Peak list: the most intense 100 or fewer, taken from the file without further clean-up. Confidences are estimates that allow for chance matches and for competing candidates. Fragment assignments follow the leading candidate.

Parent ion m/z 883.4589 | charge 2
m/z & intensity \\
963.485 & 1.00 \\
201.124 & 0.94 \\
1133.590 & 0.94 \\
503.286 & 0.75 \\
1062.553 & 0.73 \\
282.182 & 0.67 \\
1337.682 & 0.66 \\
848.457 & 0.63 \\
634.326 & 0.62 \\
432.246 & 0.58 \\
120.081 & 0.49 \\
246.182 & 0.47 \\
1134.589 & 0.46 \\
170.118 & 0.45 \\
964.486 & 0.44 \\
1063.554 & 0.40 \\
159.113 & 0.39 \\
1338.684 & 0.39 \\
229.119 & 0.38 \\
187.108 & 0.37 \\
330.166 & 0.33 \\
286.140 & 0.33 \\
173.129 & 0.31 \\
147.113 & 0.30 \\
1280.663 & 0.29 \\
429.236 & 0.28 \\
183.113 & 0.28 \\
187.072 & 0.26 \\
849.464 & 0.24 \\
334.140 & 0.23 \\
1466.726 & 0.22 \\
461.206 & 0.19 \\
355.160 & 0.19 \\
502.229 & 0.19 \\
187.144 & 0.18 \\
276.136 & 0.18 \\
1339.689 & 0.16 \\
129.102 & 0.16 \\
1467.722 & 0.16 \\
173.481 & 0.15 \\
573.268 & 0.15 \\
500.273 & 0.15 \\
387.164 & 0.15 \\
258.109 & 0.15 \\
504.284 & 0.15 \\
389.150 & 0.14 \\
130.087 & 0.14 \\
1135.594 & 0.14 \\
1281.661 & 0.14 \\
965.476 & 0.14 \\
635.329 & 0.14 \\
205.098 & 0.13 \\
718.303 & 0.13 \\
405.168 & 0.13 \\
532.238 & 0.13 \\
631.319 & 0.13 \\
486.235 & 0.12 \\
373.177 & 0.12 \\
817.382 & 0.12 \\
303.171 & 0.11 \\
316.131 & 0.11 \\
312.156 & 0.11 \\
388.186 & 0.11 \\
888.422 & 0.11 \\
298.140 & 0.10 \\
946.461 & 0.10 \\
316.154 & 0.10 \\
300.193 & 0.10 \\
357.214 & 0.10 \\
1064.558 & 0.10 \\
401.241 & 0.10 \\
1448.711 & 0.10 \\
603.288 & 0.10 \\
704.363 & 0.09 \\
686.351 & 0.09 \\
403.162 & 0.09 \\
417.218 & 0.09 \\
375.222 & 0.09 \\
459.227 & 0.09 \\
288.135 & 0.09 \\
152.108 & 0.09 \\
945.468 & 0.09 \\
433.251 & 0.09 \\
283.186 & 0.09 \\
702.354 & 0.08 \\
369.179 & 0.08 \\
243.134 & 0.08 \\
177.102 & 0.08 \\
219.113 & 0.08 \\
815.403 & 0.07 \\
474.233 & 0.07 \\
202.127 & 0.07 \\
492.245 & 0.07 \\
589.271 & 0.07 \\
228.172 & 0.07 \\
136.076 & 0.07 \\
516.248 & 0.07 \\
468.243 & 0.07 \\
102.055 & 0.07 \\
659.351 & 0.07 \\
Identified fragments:
| m/z | ion |
|---|---|
| 147.113 | y1 +K |
| 246.182 | y2 +V |
| 375.222 | y3 +E |
| 432.246 | y4 +G |
| 503.286 | y5 +A |
| 634.326 | y6 +M |
| 848.457 | y7 +K(hib) |
| 963.485 | y8 +D |
| 1062.553 | y9 +V |
| 1133.590 | y10 +A |
| 1280.663 | y11 +F |
| 1337.682 | y12 +G |
| 1466.726 | y13 +E |
| 201.124 | b2 +LS |
| 300.193 | b3 +V |
| 429.236 | b4 +E |
| 704.363 | b7 +GFA |
| 129.102 | y1-H2O |
| 130.087 | y1-NH3 |
| 228.172 | y2-H2O |
| 357.214 | y3-H2O |
| 945.468 | y8-H2O |
| 946.461 | y8-NH3 |
| 1448.711 | y13-H2O |
| 183.113 | b2-H2O |
| 282.182 | b3-H2O |
| 468.243 | b5-H2O |
| 686.351 | b7-H2O |
| 173.129 | a2 |
| 401.241 | a4 |
| 159.113 | internal-SV-CO |
| 177.102 | internal-GF-CO |
| 187.072 | internal-EG |
| 187.108 | internal-SV |
| 205.098 | internal-GF |
| 219.113 | internal-FA |
| 229.119 | internal-VE |
| 258.109 | internal-AGE |
| 276.136 | internal-GFA |
| 286.140 | internal-VEG |
| 298.140 | internal-SVE-H2O |
| 316.131 | internal-EGF-H2O |
| 316.154 | internal-SVE |
| 330.166 | internal-DK(hib) |
| 334.140 | internal-EGF |
| 389.150 | internal-MAGE |
| 417.218 | internal-K(hib)MA |
| 461.206 | internal-DK(hib)M |
| 500.273 | internal-AVDK(hib) |
| 102.055 | imm(E) |
| 120.081 | imm(F) |
| 202.127 | b2 isotope |
| 283.186 | b3-H2O isotope |
| 433.251 | y4 isotope |
| 635.329 | y6 isotope |
| 849.464 | y7 isotope |
| 964.486 | y8 isotope |
| 1063.554 | y9 isotope |
| 1064.558 | y9 2nd isotope |
| 1134.589 | y10 isotope |
| 1135.594 | y10 2nd isotope |
| 1281.661 | y11 isotope |
| 1338.684 | y12 isotope |
| 1339.689 | y12 2nd isotope |
| 1467.722 | y13 isotope |
First choice: LSVEGFAVDK(hib)MAGEVK
Assignment confidence: 90%
Mods: hydroxyisobutyrylation on K10
Molecular formula: C78H128N18O26S
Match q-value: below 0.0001
Source protein: Puromycin-sensitive aminopeptidase (Npepps, Q11011)
Organism: Mus musculus
Neutral mass: 1764.903 Da

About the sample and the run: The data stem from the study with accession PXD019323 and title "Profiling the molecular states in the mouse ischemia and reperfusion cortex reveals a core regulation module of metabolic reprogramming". Origin (species): Mus musculus. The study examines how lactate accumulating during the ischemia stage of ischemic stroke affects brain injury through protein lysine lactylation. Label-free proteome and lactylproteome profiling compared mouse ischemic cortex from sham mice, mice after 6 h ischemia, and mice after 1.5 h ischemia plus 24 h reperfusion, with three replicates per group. The proteins were cleaved with trypsin. Setup: Q Exactive Plus, HCD.